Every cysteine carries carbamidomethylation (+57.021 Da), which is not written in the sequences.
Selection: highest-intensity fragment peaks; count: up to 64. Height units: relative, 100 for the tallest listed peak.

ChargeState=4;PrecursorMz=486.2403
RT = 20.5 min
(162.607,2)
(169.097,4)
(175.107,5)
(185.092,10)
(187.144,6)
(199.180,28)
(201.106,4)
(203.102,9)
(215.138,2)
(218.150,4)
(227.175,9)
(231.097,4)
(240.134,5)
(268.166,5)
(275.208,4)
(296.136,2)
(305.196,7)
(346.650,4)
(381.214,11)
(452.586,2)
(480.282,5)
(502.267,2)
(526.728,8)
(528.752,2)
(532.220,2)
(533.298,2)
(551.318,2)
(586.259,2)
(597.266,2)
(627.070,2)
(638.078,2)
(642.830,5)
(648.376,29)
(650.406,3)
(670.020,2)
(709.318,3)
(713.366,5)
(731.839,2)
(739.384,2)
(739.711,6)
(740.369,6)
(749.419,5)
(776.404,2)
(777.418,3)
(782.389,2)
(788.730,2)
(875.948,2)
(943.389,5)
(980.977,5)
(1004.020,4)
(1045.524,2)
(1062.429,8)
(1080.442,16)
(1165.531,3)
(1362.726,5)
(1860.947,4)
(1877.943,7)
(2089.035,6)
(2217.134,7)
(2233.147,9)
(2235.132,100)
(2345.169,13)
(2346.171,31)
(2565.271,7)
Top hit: KHNNCMASHLTPAVYAK
Est. probability: 99%
Could also be: none found
Molecular formula: C83H132N26O24S2
Monoisotopic mass: 1940.9349 Da
Mass error: -1.5 ppm
Intensity explained: 19%
Bonds covered: 8 of 16
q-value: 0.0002
Observed mass: 1940.932 Da
Order not fixed by the main ion series: K1-S8, A16-K17
Ion assignments:
ion	m/z
y2	218.150
y3	381.214
y4	480.282
y5	551.318
b10++	597.266
y6	648.376
b13++	731.839
y7	749.419
b8	943.389
b9-H2O	1062.429
b9	1080.442

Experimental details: The sample comes from Carassius carassius. Proteolysis was carried out with trypsin. The peptides were measured on Q Exactive.